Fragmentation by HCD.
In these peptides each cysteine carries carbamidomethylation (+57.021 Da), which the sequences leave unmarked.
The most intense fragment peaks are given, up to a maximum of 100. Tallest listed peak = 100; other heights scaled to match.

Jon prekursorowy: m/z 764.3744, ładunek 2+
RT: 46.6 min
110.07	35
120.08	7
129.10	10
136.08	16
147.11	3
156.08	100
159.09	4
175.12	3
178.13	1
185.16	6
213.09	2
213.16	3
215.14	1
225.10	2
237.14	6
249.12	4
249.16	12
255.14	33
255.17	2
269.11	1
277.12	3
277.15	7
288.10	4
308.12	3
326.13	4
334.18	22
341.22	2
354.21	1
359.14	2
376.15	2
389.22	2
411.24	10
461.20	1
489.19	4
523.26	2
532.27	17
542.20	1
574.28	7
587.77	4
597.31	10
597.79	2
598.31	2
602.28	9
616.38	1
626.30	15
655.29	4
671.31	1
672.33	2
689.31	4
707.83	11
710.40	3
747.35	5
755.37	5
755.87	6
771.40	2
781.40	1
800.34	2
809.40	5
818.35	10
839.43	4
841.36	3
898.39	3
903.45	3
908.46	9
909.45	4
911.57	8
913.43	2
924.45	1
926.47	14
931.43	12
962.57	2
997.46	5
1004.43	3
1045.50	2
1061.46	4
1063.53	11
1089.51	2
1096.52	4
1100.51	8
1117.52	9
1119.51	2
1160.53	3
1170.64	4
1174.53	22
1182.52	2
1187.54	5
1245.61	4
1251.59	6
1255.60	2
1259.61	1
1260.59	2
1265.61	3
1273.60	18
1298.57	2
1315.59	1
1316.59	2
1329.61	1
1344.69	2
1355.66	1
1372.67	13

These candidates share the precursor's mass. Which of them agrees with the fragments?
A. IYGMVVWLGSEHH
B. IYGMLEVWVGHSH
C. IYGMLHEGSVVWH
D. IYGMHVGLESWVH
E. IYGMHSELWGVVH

Option E. Counting the matched b and y ions gives 10 for A, 10 for B, 10 for C, 14 for D and 25 for E.

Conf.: 99%
Annotation: imm(H) (110.07), imm(Y) (136.08), y(1)+ (156.08), imm(W) (159.09), int(HS) (225.10), y(2)-H2O+ (237.14), a(2)+ (249.16), y(2)+ (255.14), int(MH) (269.11), b(2)+ (277.15), int(GMH) (326.13), b(3)+ (334.18), y(3)+ (354.21), y(4)+ (411.24), int(YGMH) (489.19), y(9)-H2O++ (523.26), y(9)++ (532.27), a(5)+ (574.28), b(10)++ (587.77), y(5)+ (597.31), y(10)++ (597.79), b(5)+ (602.28), y(11)++ (626.30), b(6)+ (689.31), y(12)++ (707.83), y(6)+ (710.40), prec-H2O++ (755.37), prec-NH3++ (755.87), b(7)-H2O+ (800.34), b(7)+ (818.35), y(7)+ (839.43), y(8)-H2O+ (908.46), b(8)-H2O+ (913.43), y(8)+ (926.47), b(8)+ (931.43), y(9)+ (1063.53), b(9)+ (1117.52), b(10)+ (1174.53), a(11)+ (1245.61), y(11)+ (1251.59), b(11)-H2O+ (1255.60), b(11)+ (1273.60), b(12)+ (1372.67)